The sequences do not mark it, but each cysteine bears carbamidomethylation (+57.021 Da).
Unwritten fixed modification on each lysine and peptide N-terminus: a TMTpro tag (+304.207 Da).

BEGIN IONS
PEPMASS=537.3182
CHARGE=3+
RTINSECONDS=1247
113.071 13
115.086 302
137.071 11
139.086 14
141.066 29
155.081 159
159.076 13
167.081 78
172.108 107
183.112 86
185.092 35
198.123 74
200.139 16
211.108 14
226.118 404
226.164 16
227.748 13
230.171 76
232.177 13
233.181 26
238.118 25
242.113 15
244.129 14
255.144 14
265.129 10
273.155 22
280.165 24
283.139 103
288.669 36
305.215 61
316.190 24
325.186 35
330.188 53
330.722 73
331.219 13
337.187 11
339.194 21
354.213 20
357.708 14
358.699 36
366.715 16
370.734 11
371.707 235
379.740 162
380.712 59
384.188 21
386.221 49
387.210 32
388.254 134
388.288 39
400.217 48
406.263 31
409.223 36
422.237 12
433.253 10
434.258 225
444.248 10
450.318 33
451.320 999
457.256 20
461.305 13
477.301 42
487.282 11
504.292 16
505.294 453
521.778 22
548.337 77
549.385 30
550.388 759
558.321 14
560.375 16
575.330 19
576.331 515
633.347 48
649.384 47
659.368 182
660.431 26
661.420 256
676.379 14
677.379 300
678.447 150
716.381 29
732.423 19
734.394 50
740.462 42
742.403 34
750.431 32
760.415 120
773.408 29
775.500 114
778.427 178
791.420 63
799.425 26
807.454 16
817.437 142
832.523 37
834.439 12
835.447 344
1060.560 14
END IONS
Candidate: EAATTGPQVK
Chance of being right: 0.99
Calculated mass: 1608.9332 Da | Intensity explained: 73% | Cleavages seen: 9 of 9 | Protein's organism: Homo sapiens | Order not shown by the fragments: none
Matched peaks: 451.320 [y1+], 550.388 [y2+], 576.331 [b3+], 505.294 [b2+], 226.118 [internal PQ], 835.447 [b6+], 677.379 [b4+], 661.420 [y3-NH3+], 434.258 [b1+], 659.368 [b4-H2O+], 778.427 [b5+], 379.740 [y4-NH3++], 155.081 [internal GP], 678.447 [y3+], 817.437 [b6-H2O+], 388.254 [y4++], 760.415 [b5-H2O+], 775.500 [y4+], 283.139 [internal GPQ], 548.337 [a3+], 198.123 [internal PQ-CO], 305.215 [tag ion], 649.384 [a4+], 477.301 [a2+], 832.523 [y5+], 325.186 [internal PQV], 750.431 [a5+], 406.263 [a1+], 141.066 [internal TG-H2O], 384.188 [internal TGPQ], 226.164 [y1++], 807.454 [a6+], 244.129 [internal AAT], 558.321 [b3-H2O+], 1060.560 [b8+], 159.076 [internal TG], 487.282 [b2-H2O+]

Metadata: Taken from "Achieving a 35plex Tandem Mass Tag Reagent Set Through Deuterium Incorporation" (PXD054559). Derived from Homo sapiens. Recorded for this sample: material: cells. Digestion was done with trypsin. Peptides were fragmented with HCD.